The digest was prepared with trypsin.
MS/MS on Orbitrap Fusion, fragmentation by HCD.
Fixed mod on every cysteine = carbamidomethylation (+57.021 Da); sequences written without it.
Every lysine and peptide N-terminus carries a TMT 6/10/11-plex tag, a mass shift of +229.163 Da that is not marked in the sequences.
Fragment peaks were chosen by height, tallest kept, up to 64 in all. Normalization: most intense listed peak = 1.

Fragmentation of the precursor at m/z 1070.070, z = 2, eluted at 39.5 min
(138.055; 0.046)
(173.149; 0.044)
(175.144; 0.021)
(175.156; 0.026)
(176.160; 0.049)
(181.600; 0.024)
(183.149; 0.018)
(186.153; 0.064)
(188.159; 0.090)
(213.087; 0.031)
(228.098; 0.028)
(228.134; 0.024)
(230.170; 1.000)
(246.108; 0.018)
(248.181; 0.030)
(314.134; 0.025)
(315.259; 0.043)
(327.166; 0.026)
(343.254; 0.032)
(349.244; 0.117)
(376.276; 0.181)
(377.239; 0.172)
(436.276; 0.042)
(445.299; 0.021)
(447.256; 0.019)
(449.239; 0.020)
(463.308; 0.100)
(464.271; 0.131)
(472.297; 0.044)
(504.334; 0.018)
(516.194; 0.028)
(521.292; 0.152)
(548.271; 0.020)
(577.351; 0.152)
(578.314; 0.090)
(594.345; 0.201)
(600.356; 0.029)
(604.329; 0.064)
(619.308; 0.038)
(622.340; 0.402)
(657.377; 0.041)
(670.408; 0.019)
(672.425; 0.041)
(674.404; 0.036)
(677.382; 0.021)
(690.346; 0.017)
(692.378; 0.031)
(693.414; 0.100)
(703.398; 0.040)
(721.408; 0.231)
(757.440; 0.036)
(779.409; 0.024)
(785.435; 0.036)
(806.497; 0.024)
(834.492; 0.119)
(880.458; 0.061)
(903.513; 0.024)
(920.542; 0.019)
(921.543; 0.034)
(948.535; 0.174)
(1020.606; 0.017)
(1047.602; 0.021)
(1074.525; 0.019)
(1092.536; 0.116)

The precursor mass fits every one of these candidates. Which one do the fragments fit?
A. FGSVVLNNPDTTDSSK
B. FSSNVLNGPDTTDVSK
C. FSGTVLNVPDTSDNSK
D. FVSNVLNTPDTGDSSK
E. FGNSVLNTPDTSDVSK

It's C: FSGTVLNVPDTSDNSK. Matches among the b and y ions: 4 for A, 4 for B, 15 for C, 4 for D and 3 for E.

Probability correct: 99%
Peak assignments: y1 (376.276), y2 (463.308), y3 (577.351), y4 (692.378), y5 (779.409), y6 (880.458), y8 (1092.536), b1 (377.239), b2 (464.271), b3 (521.292), b4 (622.340), b5 (721.408), b6 (834.492), b7 (948.535), b8 (1047.602), y2-H2O (445.299), y8-H2O (1074.525), b4-H2O (604.329), b5-H2O (703.398), a1 (349.244), a2 (436.276), a4 (594.345), a5 (693.414), a6 (806.497), a7 (920.542), int(PD) (213.087), int(SGT-H2O) (228.098), int(LN) (228.134), int(SGT) (246.108), int(PDT) (314.134), int(PDTSD) (516.194), whole tag (230.170)